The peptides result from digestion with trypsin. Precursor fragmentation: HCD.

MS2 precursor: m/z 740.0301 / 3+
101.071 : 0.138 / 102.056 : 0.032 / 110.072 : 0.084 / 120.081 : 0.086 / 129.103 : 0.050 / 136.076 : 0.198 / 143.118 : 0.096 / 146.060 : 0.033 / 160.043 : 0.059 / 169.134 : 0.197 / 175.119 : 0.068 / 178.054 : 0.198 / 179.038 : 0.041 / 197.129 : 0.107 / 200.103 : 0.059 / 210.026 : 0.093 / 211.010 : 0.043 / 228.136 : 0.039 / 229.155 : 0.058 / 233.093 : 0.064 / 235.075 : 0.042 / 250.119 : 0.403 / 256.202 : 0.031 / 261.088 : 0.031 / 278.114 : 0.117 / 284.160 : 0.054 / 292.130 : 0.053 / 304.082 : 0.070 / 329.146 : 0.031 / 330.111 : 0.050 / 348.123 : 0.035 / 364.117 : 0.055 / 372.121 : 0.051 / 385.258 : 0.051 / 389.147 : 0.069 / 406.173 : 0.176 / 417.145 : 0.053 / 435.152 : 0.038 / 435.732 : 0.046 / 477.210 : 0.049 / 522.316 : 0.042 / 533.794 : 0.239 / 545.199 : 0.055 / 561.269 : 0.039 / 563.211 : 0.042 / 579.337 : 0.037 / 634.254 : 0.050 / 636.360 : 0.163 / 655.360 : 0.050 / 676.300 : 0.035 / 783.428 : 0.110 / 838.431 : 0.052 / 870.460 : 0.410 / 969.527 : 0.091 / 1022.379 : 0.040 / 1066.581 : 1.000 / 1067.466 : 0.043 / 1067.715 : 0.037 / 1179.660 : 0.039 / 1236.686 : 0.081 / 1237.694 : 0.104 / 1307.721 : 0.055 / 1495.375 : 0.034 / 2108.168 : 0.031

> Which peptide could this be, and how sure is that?
NYQASM(ox)EAAGIPVSFGGHRPL 99%

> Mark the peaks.
229.155 (y(2)) | 385.258 (y(3)) | 522.316 (y(4)) | 579.337 (y(5)) | 636.360 (y(6)) | 783.428 (y(7)) | 870.460 (y(8)) | 435.732 (y(8)²⁺) | 969.527 (y(9)) | 1066.581 (y(10)) | 533.794 (y(10)²⁺) | 1179.660 (y(11)) | 1236.686 (y(12)) | 1307.721 (y(13)) | 278.114 (b(2)) | 406.173 (b(3)) | 477.210 (b(4)) | 261.088 (b(2)-NH3) | 389.147 (b(3)-NH3) | 250.119 (a(2)) | 169.134 (int(PV-CO)) | 197.129 (int(PV)) | 200.103 (int(QA)) | 235.075 (int(SM(ox))) | 284.160 (int(PVS)) | 292.130 (int(YQ)) | 329.146 (int(EAAG)) | 330.111 (int(M(ox)EA-H2O)) | 348.123 (int(M(ox)EA)) | 364.117 (int(SM(ox)E)) | 435.152 (int(ASM(ox)E)) | 101.071 (immonium Q) | 102.056 (immonium E) | 110.072 (immonium H) | 120.081 (immonium F) | 136.076 (immonium Y) | 1237.694 (y(12)+i)

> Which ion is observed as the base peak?
Ion y(10) is the peak at m/z 1066.581: the last 10 residues (PVSFGGHRPL), charge 1+.